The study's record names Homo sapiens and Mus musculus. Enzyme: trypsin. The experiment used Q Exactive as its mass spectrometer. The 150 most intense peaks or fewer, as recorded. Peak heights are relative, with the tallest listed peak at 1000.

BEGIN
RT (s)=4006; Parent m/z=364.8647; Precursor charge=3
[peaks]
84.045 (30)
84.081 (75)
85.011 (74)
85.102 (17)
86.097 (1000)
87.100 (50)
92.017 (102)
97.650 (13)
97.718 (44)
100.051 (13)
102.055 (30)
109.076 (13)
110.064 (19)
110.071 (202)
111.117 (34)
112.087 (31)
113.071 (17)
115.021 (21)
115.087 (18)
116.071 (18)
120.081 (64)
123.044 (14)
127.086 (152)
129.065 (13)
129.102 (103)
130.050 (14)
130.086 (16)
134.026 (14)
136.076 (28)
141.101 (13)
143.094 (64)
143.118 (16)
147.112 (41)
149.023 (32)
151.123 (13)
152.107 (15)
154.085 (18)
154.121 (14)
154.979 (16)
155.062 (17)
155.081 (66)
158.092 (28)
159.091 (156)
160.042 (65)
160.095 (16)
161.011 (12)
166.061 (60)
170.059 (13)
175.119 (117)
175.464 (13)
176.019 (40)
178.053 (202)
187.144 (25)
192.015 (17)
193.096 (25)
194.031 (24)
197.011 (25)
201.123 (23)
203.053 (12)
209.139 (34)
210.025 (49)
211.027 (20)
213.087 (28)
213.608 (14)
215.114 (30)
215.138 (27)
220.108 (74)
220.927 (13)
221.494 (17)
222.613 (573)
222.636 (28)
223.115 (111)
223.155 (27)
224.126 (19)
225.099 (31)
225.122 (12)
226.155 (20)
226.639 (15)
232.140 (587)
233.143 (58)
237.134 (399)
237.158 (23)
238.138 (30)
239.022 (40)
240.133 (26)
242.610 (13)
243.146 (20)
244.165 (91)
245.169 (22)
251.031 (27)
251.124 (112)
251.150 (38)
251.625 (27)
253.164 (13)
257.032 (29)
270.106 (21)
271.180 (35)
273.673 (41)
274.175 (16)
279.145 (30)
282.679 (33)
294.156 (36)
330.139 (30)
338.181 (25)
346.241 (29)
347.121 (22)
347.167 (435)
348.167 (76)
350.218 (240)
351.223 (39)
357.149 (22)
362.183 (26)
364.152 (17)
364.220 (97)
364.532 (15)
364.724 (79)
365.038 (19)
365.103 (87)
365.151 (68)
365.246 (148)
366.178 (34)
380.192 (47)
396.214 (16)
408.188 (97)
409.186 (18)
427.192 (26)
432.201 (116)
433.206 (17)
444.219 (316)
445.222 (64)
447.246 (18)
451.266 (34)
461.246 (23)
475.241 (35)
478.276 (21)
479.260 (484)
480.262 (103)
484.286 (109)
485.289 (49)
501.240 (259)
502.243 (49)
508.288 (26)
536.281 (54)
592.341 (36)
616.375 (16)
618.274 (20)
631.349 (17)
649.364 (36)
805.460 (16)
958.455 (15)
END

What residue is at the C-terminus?
Arginine, i.e. R.

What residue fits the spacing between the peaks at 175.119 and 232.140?
For a gap of 57.021, the match is glycine (G), with residue mass 57.021.

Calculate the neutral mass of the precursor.
With 1.00728 as the proton mass, (m/z − 1.00728) × 3 = 1091.572 Da.

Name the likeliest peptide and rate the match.
VHIEIGPDGR
Confidence in the match: 0.99

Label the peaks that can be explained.
86.10 -> imm L/I, 232.14 -> y2, 222.61 -> y4^2+, 479.26 -> b4, 347.17 -> y3, 237.13 -> b2, 444.22 -> y4, 501.24 -> y5, 350.22 -> b3, 110.07 -> imm H, 127.09 -> int(GP-CO), 175.12 -> y1, 251.12 -> y5^2+, 223.12 -> y4^2+ iso1, 480.26 -> b4 iso1, 348.17 -> y3 iso1, 155.08 -> int(GP), 445.22 -> y4 iso1, 233.14 -> y2 iso1, 87.10 -> imm L/I iso1, 502.24 -> y5 iso1, 380.19 -> int(HIE), 351.22 -> b3 iso1, 251.15 -> int(HI), 649.36 -> b6, 592.34 -> b5, 209.14 -> a2, 451.27 -> a4, 112.09 -> imm R-NH3, 238.14 -> b2 iso1, 215.11 -> y2-NH3, 84.05 -> imm E-H2O, 330.14 -> y3-NH3, 102.06 -> imm E, 158.09 -> y1-NH3, 213.09 -> int(PD), 223.16 -> int(HI-CO), 251.63 -> y5^2+ iso1, 362.18 -> int(HIE-H2O), 427.19 -> y4-NH3, 240.13 -> b4^2+, 461.25 -> b4-H2O, 270.11 -> int(GPD), 110.06 -> b2-H2O^2+, 631.35 -> b6-H2O, 213.61 -> y4-H2O^2+, 242.61 -> y5-NH3^2+

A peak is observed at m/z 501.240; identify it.
The peak at m/z 501.240 is y5: the last 5 residues (GPDGR), charge 1+.

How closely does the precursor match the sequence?
The computed m/z is 364.8647; the error is therefore -0.1 ppm.